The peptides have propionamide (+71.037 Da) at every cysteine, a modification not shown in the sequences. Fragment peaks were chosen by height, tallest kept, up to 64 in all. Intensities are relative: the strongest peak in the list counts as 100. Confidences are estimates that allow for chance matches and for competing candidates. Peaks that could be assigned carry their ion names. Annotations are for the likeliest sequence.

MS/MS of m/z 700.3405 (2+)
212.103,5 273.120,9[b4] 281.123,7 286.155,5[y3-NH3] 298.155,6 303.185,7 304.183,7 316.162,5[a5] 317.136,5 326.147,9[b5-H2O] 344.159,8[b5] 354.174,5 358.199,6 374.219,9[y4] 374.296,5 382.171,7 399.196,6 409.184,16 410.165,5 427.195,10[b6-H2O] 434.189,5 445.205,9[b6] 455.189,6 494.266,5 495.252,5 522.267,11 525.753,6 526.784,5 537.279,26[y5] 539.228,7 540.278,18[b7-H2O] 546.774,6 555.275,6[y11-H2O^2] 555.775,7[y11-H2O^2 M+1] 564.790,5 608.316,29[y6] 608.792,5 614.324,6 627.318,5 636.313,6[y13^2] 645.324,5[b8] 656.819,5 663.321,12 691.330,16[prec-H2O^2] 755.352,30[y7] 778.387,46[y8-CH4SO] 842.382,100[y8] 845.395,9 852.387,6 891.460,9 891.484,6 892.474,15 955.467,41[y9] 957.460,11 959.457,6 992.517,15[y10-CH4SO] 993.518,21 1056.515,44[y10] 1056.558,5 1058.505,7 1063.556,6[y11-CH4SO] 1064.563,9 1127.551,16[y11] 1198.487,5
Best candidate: GAGSATLSM(ox)AYAGAR (near certain)
Theoretical neutral mass: 1398.6562 Da
Precursor error: +7.3 ppm
Share of listed intensity explained: 62%
Bonds covered: 9 of 14
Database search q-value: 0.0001
Protein match: Malate dehydrogenase, mitochondrial (MDH2, P40926)
Location: 243-257
Measured neutral mass: 1398.666 Da
Termini: one end was not made by the enzyme
Order not fixed by the main ion series: G1-A2, G3-S4, A12-R15

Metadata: Sample from Homo sapiens. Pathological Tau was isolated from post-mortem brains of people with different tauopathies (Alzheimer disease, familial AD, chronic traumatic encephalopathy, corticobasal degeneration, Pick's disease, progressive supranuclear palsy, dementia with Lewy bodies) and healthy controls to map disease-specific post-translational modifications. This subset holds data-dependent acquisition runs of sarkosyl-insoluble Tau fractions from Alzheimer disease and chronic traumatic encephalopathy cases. Recorded for this sample: material: cerebral cortex; clinical group: Alzheimer disease; extract: sarkosyl-insoluble fraction. The digesting enzyme was trypsin. Note that the instrument was timsTOF Pro.